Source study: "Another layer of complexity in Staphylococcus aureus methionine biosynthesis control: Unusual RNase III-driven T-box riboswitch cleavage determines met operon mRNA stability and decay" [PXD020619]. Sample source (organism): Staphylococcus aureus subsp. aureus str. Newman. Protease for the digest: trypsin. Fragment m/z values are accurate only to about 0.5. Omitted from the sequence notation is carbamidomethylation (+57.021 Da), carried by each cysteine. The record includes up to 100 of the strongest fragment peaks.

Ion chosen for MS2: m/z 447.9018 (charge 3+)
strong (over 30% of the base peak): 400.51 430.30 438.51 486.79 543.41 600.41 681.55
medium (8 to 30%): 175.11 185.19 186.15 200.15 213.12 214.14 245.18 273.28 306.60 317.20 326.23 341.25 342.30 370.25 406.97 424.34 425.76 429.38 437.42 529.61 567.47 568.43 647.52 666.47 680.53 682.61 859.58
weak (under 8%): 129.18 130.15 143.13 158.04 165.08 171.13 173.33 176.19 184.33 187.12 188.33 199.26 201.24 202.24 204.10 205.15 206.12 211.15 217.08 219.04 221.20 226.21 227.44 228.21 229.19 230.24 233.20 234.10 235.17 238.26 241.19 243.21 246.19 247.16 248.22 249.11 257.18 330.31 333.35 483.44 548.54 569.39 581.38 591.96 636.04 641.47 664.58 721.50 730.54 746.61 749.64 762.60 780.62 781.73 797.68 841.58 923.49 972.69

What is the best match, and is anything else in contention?
AANIIPDYTHAR, 99%

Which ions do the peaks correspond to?
b2	143.13
y1-NH3	158.04
y1	175.11
y2-H2O	228.21
b3	257.18
b4	370.25
y10(3+)	400.51
y11(3+)	424.34
y7(2+)	430.30
b5	483.44
y8(2+)	486.79
y9(2+)	543.41
y10(2+)	600.41
y11(2+)	636.04
y5	647.52
y7	859.58
y8	972.69

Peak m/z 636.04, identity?
m/z 636.04 is due to y11(2+), that is, the last 11 residues (ANIIPDYTHAR), charge 2+.